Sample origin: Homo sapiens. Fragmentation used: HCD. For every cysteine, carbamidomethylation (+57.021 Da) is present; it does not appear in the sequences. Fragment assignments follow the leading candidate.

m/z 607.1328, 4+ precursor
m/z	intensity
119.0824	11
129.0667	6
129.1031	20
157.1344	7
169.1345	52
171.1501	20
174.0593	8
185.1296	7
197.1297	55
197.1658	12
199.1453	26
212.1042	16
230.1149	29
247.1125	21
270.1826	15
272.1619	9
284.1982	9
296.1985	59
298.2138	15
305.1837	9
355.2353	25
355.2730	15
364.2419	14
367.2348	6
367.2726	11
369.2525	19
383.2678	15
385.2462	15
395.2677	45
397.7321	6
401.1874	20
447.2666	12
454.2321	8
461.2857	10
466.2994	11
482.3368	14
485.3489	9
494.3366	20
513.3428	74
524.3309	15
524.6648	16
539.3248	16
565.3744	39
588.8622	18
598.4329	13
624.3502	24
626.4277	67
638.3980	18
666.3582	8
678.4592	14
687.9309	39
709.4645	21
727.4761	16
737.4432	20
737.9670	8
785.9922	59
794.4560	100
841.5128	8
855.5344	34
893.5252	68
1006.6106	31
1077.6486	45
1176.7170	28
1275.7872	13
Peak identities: y7 = 794.4560, b5 = 513.3428, y8 = 893.5252, b6 = 626.4277, y15++ = 785.9922, internal PVV = 296.1985, internal PV = 197.1297, b3-H2O++ = 169.1345, y10 = 1077.6486, internal PVVV = 395.2677, internal PVVVVA = 565.3744, y13++ = 687.9309, b8 = 855.5344, y9 = 1006.6106, internal TQ = 230.1149, y11 = 1176.7170, internal VV = 199.1453, b7-H2O++ = 355.2353, y5 = 624.3502, b7-H2O = 709.4645, y1-H2O = 129.1031, internal VV-CO = 171.1501, internal PVVVV = 494.3366, internal VVVA = 369.2525, y12++ = 638.3980, y11++ = 588.8622, internal TQ-H2O = 212.1042, b7 = 727.4761, y15+++ isotope = 524.6648, y10++ = 539.3248, internal VVA = 270.1826, internal VVV = 298.2138, internal VVAI = 383.2678, b3 = 355.2730, internal ILSA = 385.2462, y15+++ = 524.3309, b7++ = 364.2419, y12 = 1275.7872, a6 = 598.4329, y8++ = 447.2666, y4 = 461.2857, a5 = 485.3489, internal VAI = 284.1982, y3 = 305.1837, internal LSA = 272.1619, y16-NH3++ = 841.5128, internal AI = 185.1296, internal AI-CO = 157.1344, y7++ = 397.7321
Candidate sequences: {"KILSAITQPVVVVAIVGLYRTGK": "99%"}
Modified residues: none
Calculated monoisotopic mass: 2424.4832 Da
Precursor mass error: +7.8 ppm
Stretches of unproven order: K1-L3, S4-A5, P9-V10, G17-L18, T21-K23